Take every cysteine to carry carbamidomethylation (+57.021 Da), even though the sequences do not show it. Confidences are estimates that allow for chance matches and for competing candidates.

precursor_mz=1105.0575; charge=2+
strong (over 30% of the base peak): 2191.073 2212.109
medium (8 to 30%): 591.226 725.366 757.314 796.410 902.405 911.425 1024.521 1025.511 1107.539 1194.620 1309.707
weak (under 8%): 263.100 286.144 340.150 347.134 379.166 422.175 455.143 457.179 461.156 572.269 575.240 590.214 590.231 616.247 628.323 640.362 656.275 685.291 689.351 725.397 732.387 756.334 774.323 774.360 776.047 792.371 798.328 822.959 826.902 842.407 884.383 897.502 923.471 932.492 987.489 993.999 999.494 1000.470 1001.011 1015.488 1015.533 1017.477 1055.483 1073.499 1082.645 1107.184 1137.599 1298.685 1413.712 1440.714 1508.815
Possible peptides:
1. NTMQDLAQLGLLDAPHTSAGR, probability 99%
Formula: C92H153N29O32S; Monoisotopic mass: 2208.0957 Da; Error: +2.1 ppm; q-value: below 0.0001; Organism: Caulobacter vibrioides; Order not shown by the fragments: N1-M3, Q4-D5, L6-A7, H16-R21
Ions assigned:
628.323 → y6
725.366 → y7
796.410 → y8
911.425 → y9
1024.521 → y10
1137.599 → y11
1194.620 → y12
347.134 → b3
590.231 → b5
774.360 → b7
902.405 → b8
1015.488 → b9
1298.685 → b12
1413.712 → b13
923.471 → y18-NH3²⁺
457.179 → b4-H2O
685.291 → b6-H2O
756.334 → b7-H2O
757.314 → b7-NH3
884.383 → b8-H2O
1055.483 → b10-NH3
987.489 → a9

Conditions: Sample from Caulobacter vibrioides NA1000. Conditions of this sample: strain: NA1000; material: whole cells. Digested with trypsin. The instrument was timsTOF Pro.